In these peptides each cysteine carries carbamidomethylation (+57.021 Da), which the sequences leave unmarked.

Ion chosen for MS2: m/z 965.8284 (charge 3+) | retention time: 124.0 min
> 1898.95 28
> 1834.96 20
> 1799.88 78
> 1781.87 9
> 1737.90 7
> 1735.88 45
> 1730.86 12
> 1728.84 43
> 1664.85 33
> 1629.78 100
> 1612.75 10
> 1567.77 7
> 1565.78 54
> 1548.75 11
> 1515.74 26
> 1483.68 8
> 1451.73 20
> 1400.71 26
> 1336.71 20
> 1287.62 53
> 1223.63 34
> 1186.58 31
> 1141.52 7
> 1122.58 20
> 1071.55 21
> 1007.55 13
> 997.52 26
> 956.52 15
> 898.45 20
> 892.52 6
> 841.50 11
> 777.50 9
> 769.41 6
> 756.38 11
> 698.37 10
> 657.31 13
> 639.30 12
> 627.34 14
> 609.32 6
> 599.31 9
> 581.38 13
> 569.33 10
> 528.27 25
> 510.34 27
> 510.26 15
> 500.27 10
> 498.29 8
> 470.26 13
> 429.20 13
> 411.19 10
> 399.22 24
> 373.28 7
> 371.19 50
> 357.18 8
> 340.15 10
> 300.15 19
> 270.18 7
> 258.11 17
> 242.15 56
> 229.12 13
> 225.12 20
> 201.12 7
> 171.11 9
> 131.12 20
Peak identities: internal-GL (171.11); internal-EV-CO (201.12); b2-NH3 (225.12); internal-EV (229.12); b2 (242.15); internal-QE (258.11); internal-VVA (270.18); internal-EGL (300.15); internal-QEV (357.18); b3 (371.19); y3 (373.28); internal-VEGL (399.22); internal-EGLE (429.20); b4 (470.26); y4 (510.34); y5 (581.38); b6-NH3 (639.30); b7 (769.41); y7-CH4SO (777.50); y7 (841.50); y8-CH4SO (892.52); b8 (898.45); y8 (956.52); b9 (997.52); y9-CH4SO (1007.55); y9 (1071.55); y10-CH4SO (1122.58); y10 (1186.58); y11-CH4SO (1223.63); y11 (1287.62); y12-CH4SO (1336.71); y12 (1400.71); y13-CH4SO (1451.73); y13 (1515.74); y14-CH4SO (1565.78); y14-NH3 (1612.75); y14 (1629.78); y15-CH4SO (1664.85); y15 (1728.84); y16-CH4SO (1735.88); y16-H2O (1781.87); y16 (1799.88); y17-CH4SO (1834.96); y17 (1898.95)
Candidate: IQEVEGLEVVAVNDLTDDDM[Oxidation]LAHLLK (very high, 99%)
Elemental formula: C125H207N31O45S; Calculated mass: 2894.4583 Da; Cleavages seen: 19 of 25; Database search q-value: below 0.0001; Measured neutral mass: 2894.463 Da

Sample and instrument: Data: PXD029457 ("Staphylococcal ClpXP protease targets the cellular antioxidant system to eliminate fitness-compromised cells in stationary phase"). Species: Staphylococcus aureus. Digestion protease: trypsin. The peptides were measured on Orbitrap Fusion Lumos.